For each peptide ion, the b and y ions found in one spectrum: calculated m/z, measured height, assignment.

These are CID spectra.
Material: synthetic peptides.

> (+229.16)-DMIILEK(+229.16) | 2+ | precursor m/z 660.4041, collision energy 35
345.20=45 "b1",376.28=100 "y1",476.24=54 "b2",505.32=42 "y2",589.32=93 "b3",618.40=82 "y3",702.41=68 "b4",731.49=100 "y4",815.49=39 "b5",844.57=40 "y5"
944.53=87 "b6",975.61=49 "y6"

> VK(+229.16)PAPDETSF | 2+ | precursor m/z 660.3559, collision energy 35
253.12=2 "y2",354.17=2 "y3",457.33=77 "b2",483.21=2 "y4",483.78=5 "b7^2",534.30=31 "b8^2",554.39=2 "b3",577.82=60 "b9^2",598.24=2 "y5",610.82=5 "y9^2"
625.42=30 "b4",695.29=27 "y6",766.33=1 "y7",837.50=3 "b6",863.38=100 "y8",966.55=8 "b7",1067.59=5 "b8"

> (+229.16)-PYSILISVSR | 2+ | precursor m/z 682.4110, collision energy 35
262.15=4 "y2",281.17=2 "y5^2",327.22=4 "b1",337.71=2 "y6^2",361.22=4 "y3",394.26=3 "y7^2",437.77=6 "y8^2",448.25=21 "y4",490.29=39 "b2",519.30=8 "y9^2"
561.34=27 "y5",577.32=59 "b3",690.40=53 "b4",787.50=26 "y7",803.49=100 "b5",874.54=49 "y8",916.57=58 "b6",1003.60=32 "b7",1037.60=23 "y9",1102.67=4 "b8"
1189.70=29 "b9"

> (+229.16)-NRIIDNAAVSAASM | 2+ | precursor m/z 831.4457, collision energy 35
344.21=3 "b1",466.20=2 "y5",500.31=6 "b2",513.80=12 "b7^2",549.32=33 "b8^2",565.27=1 "y6",598.85=44 "b9^2",613.40=2 "b3",636.30=1 "y7",642.37=46 "b10^2"
659.84=3 "y13^2",677.89=54 "b11^2",713.40=100 "b12^2",726.48=8 "b4",756.92=80 "b13^2",821.38=2 "y9",841.51=33 "b5",955.55=4 "b6",1026.59=5 "b7",1097.63=14 "b8"
1196.69=25 "b9",1283.73=4 "b10",1354.76=4 "b11",1425.80=3 "b12"

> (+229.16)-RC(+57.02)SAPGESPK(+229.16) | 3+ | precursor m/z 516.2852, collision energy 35
237.17=10 "y2^2",273.65=2 "b2^2",280.68=2 "y3^2",317.17=7 "b3^2",345.21=1 "y4^2",352.69=7 "b4^2",373.72=3 "y5^2",376.28=24 "y1",386.27=3 "b1",401.22=8 "b5^2"
422.24=12 "y6^2",429.73=9 "b6^2",473.33=44 "y2",494.25=100 "b7^2",501.28=17 "y8^2",537.76=22 "b8^2",546.30=2 "b2",560.36=21 "y3",581.29=3 "y9^2",586.29=4 "b9^2"
633.33=4 "b3",689.40=5 "y4",704.37=11 "b4",746.42=10 "y5",843.48=11 "y6",858.45=4 "b6",914.51=2 "y7",987.49=3 "b7",1074.52=2 "b8"

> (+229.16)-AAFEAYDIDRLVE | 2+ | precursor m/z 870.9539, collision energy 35
301.21=18 "b1",372.24=18 "b2",516.31=7 "y4",519.31=16 "b3",611.80=4 "y10^2",631.34=21 "y5",648.36=36 "b4",685.34=9 "y11^2",691.35=20 "b10^2",719.39=25 "b5"
720.85=29 "y12^2",744.43=100 "y6",747.89=11 "b11^2",797.43=18 "b12^2",859.45=7 "y7",882.46=11 "b6",997.48=79 "b7",1022.52=5 "y8",1093.55=18 "y9",1110.57=4 "b8"
1222.59=5 "y10",1225.59=2 "b9",1369.66=4 "y11",1381.69=2 "b10",1440.70=4 "y12"

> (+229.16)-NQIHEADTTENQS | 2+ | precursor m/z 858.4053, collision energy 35
348.15=3 "y3",461.75=1 "b6^2",472.27=6 "b2",477.19=2 "y4",519.26=7 "b7^2",569.79=3 "b8^2",578.24=2 "y5",585.36=15 "b3",679.29=7 "y6",684.83=14 "b10^2"
722.41=22 "b4",741.85=42 "b11^2",794.32=8 "y7",805.88=100 "b12^2",851.46=4 "b5",922.49=9 "b6",994.40=3 "y9",1037.52=17 "b7",1131.45=7 "y10",1138.57=4 "b8"
1239.62=3 "b9",1368.66=7 "b10"